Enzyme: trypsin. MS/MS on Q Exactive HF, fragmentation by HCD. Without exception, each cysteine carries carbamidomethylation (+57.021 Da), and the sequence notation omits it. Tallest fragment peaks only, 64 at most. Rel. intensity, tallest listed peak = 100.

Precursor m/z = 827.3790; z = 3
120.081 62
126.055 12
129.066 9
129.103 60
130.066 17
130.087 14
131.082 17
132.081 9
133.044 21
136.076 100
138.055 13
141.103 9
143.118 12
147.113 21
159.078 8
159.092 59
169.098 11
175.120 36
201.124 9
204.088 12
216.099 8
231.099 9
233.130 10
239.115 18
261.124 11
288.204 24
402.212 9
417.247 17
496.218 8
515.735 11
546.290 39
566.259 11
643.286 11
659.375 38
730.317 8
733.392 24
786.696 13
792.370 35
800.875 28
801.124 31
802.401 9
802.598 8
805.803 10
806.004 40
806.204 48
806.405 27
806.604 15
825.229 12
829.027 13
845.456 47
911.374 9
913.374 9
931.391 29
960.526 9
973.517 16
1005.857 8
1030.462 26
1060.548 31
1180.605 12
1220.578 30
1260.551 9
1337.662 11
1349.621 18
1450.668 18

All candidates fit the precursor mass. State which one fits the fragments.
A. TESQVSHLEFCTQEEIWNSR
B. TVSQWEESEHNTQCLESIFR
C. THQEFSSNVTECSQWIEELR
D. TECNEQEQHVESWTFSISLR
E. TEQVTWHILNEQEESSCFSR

THQEFSSNVTECSQWIEELR, labeled C. b and y ion matches: 2 for A, 2 for B, 21 for C, 3 for D and 2 for E.

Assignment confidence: 99%
Peaks accounted for:
* 120.081 = imm F
* 133.044 = imm C(cam)
* 159.092 = imm W
* 175.120 = y1
* 201.124 = VT internal
* 216.099 = SQ internal
* 231.099 = TE internal
* 239.115 = b2
* 288.204 = y2
* 417.247 = y3
* 496.218 = b4
* 515.735 = b9++
* 546.290 = y4
* 566.259 = b10++
* 643.286 = b5
* 659.375 = y5
* 730.317 = b6
* 845.456 = y6
* 911.374 = b15++
* 931.391 = b8
* 973.517 = y7
* 1030.462 = b9
* 1060.548 = y8
* 1220.578 = y9
* 1260.551 = b11
* 1349.621 = y10
* 1450.668 = y11